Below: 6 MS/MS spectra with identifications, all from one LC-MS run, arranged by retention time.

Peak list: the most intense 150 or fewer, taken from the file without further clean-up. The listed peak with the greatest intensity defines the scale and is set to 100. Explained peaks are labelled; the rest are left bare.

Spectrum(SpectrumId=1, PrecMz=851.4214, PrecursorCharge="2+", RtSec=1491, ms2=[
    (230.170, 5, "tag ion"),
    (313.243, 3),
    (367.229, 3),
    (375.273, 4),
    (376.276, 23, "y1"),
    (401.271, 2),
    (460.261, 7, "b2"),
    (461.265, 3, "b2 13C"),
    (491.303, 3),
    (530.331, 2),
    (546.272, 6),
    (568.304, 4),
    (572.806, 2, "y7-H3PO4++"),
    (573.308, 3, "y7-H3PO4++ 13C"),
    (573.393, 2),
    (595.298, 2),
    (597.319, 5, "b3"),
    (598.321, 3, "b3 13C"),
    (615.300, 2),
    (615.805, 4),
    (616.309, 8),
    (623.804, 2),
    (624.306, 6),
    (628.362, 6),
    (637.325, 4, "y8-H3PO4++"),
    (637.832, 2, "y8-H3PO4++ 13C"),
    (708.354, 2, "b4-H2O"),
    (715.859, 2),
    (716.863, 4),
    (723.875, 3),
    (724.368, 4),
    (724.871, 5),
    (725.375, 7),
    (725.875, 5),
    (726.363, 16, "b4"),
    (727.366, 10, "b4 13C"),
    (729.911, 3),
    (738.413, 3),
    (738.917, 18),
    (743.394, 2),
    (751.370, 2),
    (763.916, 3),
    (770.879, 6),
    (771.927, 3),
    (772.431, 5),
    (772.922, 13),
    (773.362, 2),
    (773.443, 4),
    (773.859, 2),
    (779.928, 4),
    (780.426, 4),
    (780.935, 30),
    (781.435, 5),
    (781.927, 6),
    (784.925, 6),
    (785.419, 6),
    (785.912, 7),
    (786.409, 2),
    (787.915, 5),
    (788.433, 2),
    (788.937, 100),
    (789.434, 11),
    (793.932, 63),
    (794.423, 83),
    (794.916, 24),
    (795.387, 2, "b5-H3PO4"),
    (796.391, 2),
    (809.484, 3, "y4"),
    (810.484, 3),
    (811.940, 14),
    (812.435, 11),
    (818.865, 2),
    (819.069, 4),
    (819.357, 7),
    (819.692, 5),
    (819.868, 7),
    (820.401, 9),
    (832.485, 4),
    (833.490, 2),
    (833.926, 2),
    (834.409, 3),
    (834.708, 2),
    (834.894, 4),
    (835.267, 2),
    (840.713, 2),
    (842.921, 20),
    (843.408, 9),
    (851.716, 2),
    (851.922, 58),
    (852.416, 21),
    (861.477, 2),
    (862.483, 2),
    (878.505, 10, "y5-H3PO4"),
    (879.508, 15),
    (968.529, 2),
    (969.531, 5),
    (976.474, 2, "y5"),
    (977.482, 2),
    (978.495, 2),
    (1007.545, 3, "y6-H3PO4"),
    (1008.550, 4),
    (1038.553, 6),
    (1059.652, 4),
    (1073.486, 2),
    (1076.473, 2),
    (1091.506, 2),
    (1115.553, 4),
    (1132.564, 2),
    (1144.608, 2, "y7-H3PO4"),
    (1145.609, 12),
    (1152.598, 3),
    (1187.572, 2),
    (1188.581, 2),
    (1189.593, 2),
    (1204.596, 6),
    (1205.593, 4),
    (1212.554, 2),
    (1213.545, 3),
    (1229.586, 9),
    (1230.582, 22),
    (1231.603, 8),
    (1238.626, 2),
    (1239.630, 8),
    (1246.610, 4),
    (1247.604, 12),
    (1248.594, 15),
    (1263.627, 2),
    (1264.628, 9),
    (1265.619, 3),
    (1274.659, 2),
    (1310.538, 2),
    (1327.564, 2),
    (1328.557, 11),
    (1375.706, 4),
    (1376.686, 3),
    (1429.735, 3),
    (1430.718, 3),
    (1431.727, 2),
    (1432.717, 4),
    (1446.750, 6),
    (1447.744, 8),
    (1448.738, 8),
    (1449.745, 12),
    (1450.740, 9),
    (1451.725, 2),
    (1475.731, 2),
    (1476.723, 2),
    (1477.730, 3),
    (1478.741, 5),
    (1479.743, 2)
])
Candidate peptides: {"(tmt)-TEHES(ph)YNRK(tmt)": "probable, 90%"}

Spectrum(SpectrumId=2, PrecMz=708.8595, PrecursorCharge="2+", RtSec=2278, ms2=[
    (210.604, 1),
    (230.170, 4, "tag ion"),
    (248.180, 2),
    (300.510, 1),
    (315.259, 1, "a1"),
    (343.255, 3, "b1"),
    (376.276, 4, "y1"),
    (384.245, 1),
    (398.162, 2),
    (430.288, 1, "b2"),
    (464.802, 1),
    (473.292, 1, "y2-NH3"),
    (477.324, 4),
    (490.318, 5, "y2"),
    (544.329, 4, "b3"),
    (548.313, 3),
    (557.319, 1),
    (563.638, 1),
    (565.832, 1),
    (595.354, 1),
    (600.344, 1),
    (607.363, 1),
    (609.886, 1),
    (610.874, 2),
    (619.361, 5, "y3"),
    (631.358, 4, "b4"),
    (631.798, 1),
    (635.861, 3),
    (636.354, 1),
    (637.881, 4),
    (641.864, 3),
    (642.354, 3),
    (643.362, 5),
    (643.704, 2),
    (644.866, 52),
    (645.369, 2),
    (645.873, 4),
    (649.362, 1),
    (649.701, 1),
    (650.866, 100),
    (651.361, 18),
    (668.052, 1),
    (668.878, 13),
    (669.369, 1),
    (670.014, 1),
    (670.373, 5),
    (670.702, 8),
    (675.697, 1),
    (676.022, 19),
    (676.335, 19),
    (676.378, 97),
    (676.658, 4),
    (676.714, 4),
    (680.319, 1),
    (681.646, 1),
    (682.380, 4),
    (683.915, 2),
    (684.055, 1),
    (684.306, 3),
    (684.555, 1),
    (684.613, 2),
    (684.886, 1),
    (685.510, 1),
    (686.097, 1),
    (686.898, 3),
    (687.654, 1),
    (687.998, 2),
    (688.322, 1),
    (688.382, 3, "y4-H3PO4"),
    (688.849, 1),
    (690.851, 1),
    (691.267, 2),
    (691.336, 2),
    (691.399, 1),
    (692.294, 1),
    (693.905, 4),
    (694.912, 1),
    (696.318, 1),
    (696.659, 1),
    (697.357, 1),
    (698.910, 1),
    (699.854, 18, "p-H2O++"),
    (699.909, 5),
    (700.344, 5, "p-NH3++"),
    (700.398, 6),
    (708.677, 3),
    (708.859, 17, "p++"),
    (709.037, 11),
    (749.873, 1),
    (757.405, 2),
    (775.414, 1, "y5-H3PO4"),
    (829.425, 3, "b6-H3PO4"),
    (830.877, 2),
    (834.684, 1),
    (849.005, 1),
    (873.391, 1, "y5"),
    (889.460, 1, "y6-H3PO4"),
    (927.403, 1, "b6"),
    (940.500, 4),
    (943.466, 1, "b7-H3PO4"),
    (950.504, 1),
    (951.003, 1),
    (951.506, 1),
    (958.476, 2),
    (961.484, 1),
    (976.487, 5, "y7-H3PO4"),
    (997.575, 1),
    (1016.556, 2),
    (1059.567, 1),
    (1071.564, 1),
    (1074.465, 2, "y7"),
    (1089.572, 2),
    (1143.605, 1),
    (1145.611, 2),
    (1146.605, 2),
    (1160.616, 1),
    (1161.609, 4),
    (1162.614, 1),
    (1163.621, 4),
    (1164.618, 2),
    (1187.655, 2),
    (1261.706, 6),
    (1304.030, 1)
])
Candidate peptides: {"(tmt)-LSNSS(ph)ENK(tmt)": "probable, 85%"}

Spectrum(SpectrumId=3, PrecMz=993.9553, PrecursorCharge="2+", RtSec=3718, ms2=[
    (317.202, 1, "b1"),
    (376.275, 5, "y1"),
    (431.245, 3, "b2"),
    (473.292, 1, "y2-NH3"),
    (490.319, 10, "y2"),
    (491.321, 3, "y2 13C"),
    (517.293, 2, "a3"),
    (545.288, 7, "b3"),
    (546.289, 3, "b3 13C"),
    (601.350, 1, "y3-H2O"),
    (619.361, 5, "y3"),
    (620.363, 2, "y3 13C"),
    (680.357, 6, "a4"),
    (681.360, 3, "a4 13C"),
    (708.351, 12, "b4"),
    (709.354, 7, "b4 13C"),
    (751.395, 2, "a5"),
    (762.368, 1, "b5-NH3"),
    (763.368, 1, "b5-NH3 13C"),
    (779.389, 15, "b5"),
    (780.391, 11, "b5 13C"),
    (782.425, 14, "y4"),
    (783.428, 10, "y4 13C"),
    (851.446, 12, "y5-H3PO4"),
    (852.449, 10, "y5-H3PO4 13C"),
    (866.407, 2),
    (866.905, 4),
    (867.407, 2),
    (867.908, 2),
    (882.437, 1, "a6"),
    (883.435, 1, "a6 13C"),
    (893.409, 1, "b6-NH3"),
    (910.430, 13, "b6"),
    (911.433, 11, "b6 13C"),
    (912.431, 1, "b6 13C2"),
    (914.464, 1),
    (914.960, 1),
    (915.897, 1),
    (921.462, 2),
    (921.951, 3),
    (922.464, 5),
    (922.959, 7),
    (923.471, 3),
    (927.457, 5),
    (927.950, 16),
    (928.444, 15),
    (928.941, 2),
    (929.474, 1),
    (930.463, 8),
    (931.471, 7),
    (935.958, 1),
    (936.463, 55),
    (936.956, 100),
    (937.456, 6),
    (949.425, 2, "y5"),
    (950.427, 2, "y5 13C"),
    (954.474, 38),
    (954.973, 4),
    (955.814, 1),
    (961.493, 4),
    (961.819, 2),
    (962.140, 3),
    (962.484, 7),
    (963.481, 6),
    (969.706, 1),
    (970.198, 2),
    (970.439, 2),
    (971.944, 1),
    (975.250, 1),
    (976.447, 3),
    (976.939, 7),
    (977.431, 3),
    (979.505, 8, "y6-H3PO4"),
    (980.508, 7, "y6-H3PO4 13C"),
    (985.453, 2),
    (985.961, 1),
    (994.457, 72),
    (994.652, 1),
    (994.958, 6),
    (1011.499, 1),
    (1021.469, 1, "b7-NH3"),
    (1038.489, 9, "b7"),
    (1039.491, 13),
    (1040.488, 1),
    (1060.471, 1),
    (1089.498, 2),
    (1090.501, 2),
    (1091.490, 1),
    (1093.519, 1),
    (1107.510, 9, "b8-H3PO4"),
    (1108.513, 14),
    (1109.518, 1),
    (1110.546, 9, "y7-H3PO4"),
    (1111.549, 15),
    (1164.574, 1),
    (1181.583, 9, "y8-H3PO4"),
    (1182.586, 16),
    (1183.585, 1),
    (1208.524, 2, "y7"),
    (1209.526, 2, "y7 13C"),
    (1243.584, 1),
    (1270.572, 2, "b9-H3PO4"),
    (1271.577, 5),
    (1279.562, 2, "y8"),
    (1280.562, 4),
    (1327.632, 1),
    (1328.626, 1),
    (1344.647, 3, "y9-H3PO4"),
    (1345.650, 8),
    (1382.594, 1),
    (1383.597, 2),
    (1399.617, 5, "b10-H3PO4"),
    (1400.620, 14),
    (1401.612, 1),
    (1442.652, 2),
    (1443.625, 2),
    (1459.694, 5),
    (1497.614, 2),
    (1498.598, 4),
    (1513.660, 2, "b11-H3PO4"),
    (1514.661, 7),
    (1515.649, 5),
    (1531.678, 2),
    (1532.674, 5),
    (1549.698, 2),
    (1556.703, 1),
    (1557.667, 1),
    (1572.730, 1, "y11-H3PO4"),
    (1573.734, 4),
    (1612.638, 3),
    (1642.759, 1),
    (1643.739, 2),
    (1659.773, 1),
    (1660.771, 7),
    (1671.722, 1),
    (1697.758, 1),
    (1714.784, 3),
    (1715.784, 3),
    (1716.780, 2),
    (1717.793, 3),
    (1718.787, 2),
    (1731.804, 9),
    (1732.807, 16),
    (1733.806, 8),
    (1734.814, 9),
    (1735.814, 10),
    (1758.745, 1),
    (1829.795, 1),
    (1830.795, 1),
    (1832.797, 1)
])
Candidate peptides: {"(tmt)-SNNYAMQS(ph)YENK(tmt)": "confident, 99%"}

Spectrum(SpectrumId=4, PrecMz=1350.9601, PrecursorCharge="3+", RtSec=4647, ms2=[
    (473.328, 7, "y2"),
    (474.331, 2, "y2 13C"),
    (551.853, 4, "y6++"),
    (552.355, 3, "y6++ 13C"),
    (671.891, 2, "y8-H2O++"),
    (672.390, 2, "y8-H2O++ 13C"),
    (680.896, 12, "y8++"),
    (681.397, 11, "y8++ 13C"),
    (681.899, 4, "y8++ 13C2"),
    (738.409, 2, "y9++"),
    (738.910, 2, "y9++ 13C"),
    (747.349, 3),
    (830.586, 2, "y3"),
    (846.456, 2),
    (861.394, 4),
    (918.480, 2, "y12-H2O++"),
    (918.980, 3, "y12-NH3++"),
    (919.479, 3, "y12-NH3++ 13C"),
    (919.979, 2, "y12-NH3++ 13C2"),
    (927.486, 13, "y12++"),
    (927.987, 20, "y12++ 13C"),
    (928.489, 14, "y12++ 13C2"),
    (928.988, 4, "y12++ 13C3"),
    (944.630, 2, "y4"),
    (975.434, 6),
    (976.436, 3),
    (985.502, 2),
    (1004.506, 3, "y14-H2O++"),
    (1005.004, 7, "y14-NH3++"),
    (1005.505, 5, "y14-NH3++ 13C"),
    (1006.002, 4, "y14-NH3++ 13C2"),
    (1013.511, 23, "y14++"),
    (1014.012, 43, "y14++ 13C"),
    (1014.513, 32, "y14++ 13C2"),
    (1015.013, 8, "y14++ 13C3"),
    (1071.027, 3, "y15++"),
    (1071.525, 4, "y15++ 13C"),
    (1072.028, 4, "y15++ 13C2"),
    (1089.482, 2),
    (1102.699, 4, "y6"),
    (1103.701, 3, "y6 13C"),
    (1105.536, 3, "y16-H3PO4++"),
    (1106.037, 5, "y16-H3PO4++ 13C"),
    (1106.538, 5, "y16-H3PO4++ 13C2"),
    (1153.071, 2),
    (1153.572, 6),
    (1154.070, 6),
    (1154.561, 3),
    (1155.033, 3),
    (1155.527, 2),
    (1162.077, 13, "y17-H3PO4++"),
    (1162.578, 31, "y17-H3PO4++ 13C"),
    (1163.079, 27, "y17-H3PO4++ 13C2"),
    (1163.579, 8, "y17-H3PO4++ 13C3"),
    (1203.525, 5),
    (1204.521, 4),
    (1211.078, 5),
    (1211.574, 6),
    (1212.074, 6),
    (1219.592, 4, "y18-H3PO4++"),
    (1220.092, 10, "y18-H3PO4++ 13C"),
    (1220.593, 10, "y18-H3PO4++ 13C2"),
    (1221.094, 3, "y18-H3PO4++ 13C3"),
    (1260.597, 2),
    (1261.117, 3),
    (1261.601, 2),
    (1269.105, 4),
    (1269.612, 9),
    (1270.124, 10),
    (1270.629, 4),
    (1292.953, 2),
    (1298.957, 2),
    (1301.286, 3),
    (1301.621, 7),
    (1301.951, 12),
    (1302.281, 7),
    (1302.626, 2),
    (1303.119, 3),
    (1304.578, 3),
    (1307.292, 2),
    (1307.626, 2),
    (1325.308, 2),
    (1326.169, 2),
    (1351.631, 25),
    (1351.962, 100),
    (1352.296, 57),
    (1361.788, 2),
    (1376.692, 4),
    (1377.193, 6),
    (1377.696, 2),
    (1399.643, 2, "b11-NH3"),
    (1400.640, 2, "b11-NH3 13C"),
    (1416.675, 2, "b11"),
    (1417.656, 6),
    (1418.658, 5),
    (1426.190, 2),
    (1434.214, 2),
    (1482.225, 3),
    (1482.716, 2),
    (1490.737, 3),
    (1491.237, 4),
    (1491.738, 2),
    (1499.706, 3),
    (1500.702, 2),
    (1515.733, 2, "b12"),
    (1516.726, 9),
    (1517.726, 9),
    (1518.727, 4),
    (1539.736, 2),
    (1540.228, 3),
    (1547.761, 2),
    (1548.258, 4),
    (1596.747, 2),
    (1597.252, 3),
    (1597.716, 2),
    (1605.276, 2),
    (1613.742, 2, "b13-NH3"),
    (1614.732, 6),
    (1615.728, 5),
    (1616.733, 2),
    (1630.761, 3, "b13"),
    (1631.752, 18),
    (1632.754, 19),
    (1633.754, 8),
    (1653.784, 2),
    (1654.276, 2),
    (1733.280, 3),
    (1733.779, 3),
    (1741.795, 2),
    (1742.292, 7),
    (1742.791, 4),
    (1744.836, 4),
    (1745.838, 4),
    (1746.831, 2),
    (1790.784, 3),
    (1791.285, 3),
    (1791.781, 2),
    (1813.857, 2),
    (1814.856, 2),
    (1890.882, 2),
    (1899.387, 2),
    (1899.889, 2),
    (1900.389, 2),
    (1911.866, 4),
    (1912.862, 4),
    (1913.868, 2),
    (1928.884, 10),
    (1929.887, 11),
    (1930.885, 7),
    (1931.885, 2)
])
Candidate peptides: {"(tmt)-NSSNNNNNNTIVDIS(ph)DGDYTNDEEGTNK(tmt)PK(tmt)": "confident, 98%"}

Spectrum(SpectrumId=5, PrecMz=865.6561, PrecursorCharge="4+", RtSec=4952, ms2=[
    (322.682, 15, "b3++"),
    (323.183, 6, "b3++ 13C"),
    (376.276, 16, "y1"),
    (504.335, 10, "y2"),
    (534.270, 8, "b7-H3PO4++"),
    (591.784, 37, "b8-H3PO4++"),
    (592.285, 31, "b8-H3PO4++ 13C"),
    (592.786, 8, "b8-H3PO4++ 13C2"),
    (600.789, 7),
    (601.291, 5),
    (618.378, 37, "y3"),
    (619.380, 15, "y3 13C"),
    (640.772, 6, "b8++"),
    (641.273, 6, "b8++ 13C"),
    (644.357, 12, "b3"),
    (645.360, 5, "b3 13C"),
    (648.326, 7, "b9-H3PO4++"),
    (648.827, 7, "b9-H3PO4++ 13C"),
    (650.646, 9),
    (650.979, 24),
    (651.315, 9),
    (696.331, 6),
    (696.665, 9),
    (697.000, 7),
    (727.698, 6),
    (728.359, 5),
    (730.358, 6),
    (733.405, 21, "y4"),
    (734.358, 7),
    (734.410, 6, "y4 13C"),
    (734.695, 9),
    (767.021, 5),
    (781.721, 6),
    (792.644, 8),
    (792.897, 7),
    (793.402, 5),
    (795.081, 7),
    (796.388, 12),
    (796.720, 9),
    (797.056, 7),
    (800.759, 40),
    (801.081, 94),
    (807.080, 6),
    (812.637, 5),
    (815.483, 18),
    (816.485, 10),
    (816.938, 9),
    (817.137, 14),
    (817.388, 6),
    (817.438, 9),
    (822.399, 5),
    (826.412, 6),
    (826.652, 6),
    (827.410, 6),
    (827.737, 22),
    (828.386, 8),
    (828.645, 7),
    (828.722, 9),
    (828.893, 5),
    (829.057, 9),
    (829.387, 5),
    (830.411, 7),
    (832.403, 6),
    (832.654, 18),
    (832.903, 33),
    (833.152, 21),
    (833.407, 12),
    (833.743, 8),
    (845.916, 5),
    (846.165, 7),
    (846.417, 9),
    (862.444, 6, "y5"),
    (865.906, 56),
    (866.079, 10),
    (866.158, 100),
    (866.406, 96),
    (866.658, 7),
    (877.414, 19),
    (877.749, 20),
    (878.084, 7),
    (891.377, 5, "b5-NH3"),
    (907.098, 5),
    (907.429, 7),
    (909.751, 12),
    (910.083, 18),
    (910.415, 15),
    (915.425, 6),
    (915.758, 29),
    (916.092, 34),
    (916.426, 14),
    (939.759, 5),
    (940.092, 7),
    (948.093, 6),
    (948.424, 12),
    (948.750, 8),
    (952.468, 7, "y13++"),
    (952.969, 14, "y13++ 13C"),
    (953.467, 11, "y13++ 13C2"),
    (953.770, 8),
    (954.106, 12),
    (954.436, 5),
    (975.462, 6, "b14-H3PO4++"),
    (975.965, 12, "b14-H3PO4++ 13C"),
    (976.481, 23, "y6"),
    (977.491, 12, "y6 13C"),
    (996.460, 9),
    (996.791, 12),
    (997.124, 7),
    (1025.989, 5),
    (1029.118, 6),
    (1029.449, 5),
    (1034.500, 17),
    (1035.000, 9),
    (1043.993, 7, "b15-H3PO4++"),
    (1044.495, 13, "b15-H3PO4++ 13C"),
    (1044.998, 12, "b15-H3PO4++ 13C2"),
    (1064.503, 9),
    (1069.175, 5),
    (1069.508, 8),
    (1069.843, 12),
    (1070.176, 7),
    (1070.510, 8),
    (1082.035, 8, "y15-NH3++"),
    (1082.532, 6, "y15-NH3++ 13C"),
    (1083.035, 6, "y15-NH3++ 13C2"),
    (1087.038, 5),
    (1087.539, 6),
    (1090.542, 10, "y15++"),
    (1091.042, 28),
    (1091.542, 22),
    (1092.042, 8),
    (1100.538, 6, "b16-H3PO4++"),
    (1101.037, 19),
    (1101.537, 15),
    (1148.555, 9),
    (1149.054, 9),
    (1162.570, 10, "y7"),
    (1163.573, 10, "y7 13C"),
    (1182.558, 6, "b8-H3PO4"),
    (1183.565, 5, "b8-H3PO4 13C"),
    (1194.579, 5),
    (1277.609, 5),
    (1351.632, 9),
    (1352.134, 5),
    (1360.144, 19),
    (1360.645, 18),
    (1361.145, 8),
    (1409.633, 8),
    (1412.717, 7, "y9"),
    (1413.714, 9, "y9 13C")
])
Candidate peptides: {"(tmt)-REEPS(ph)QEDLYGYRDHIWNEDNQK(tmt)": "confident, 99%"}

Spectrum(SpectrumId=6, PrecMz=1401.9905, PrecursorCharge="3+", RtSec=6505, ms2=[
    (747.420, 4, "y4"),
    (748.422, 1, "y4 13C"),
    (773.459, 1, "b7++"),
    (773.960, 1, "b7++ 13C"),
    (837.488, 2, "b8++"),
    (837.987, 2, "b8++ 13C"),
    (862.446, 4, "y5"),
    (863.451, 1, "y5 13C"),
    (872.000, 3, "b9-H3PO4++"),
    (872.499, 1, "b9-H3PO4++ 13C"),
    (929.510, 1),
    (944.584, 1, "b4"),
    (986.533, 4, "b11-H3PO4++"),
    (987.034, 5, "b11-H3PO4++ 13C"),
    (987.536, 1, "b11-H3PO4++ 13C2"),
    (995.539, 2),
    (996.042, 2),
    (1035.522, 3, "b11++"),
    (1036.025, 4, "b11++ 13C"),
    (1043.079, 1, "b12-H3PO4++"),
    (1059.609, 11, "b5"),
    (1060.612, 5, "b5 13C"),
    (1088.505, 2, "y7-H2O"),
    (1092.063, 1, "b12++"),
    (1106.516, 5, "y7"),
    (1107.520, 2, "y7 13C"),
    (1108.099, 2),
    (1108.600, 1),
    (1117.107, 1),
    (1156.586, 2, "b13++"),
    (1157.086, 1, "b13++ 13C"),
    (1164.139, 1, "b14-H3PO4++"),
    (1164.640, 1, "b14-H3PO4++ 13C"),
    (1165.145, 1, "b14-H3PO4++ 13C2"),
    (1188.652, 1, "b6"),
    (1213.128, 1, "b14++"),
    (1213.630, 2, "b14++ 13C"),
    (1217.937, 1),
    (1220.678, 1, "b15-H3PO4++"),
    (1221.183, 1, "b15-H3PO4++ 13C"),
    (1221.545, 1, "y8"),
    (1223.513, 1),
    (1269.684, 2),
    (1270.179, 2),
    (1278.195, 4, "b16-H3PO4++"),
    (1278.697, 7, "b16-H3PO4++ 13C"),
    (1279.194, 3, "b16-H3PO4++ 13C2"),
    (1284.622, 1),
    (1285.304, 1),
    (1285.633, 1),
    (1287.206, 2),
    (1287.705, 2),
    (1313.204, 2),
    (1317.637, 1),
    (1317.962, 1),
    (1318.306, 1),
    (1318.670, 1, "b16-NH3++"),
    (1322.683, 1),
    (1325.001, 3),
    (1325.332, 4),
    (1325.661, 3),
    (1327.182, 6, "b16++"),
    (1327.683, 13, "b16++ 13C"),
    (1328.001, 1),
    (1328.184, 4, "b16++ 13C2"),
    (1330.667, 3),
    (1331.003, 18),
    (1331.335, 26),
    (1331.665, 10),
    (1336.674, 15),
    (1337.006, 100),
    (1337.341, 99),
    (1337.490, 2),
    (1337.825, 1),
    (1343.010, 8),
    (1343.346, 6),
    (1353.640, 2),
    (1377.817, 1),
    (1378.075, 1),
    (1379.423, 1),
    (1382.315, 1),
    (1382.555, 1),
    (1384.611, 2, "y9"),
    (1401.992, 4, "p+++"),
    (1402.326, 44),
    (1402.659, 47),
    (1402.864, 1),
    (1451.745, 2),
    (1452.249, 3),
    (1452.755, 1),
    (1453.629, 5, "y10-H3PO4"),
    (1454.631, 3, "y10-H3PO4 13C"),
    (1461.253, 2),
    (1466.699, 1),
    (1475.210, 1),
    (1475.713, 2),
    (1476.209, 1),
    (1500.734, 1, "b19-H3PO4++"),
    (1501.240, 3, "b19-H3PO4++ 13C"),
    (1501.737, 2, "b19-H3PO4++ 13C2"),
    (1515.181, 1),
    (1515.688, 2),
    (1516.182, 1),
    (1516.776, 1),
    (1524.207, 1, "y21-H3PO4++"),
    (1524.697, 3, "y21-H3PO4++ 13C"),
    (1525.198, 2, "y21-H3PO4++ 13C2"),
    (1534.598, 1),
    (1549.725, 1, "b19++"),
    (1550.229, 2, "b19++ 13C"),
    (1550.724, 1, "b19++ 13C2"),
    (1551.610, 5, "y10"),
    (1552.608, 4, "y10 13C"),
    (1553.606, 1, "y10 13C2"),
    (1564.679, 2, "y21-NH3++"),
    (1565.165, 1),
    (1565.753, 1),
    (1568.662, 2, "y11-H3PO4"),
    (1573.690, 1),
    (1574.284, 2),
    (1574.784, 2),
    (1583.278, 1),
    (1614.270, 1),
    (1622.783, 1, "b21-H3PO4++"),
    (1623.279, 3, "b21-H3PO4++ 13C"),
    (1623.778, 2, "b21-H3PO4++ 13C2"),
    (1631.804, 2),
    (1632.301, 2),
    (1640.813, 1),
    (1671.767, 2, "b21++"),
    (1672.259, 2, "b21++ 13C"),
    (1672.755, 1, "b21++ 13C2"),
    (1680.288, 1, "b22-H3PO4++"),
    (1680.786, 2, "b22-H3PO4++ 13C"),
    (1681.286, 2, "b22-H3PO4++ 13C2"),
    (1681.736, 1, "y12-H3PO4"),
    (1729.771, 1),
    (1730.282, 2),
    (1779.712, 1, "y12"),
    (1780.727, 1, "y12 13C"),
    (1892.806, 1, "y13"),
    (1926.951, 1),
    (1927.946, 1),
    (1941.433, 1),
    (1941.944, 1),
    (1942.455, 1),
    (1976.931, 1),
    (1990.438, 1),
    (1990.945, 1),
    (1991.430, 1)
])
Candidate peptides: {"(tmt)-EK(tmt)VEDEK(tmt)QS(ph)NDIEILDS(ph)YDEDDENQK(tmt)": "confident, 99%"}

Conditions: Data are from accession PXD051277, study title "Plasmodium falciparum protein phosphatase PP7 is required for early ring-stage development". Species sampled: Plasmodium falciparum 3D7. Conditions of this sample: strain: 3D7 DiCre PP7-HA:loxP; material: schizonts (saponin-lysed parasite pellet); medium: RPMI 1640 with Albumax II in human erythrocytes; extract: SMOAC phosphopeptide enrichment, basic reversed-phase fractionation; tmt channels: vehicle (DMSO) vs rapamycin-induced PP7 disruption, 5 each; fraction: fraction 4. For digestion, trypsin was used. Setup: Orbitrap Eclipse, CID.